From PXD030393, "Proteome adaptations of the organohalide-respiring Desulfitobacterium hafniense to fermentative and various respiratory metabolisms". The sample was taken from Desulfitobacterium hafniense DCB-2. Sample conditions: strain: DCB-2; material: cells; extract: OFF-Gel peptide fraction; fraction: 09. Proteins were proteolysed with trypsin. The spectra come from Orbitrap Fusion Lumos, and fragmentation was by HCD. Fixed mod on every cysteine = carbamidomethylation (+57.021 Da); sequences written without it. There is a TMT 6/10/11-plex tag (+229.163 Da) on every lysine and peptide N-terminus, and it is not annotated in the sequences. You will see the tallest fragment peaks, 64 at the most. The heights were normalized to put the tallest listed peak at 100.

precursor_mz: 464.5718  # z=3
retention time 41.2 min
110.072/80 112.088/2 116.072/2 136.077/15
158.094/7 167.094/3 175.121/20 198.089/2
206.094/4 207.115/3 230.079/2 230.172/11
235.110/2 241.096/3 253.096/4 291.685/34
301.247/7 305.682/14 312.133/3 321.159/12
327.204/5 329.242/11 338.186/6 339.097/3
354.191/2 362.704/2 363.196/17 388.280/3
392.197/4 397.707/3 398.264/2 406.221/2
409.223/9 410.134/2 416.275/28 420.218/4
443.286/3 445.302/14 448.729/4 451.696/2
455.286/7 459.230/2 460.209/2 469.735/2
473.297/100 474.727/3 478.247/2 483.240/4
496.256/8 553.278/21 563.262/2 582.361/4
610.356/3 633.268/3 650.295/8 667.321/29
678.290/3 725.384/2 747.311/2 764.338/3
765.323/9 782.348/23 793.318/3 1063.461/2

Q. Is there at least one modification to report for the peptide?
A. No reportable modification.

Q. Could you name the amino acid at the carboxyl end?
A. Arginine, i.e. R.

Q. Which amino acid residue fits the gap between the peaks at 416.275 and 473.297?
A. The gap amounts to 57.022; the matching residue is glycine (G) at residue mass 57.021.

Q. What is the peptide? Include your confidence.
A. VSGHDNGSAYR (confidence 0.99)

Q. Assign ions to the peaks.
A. {"b(3)": 473.297, "imm H": 110.072, "y(6)": 667.321, "b(2)": 416.275, "y(7)": 782.348, "y(5)": 553.278, "y(1)": 175.121, "b(5)^2+": 363.196, "imm Y": 136.077, "b(4)^2+": 305.682, "a(3)": 445.302, "y(2)-NH3": 321.159, "b(1)": 329.242, "cleaved tag": 230.172, "y(7)-NH3": 765.323, "y(3)": 409.223, "y(4)": 496.256, "y(6)-NH3": 650.295, "b(3)-H2O": 455.286, "a(1)": 301.247, "y(1)-NH3": 158.094, "y(2)": 338.186, "a(4)": 582.361, "b(8)-H2O^2+": 483.240, "y(3)-NH3": 392.197, "HD internal": 253.096, "b(7)^2+": 448.729, "b(6)^2+": 420.218, "AY-CO internal": 207.115, "b(4)": 610.356, "a(2)": 388.280, "y(7)-H2O": 764.338, "b(2)-H2O": 398.264, "y(4)-H2O": 478.247, "b(5)-H2O^2+": 354.191, "y(8)^2+": 460.209, "b(5)": 725.384, "DN internal": 230.079, "y(10)": 1063.461, "imm R-NH3": 112.088, "y(8)-NH3^2+": 451.696, "AY internal": 235.110}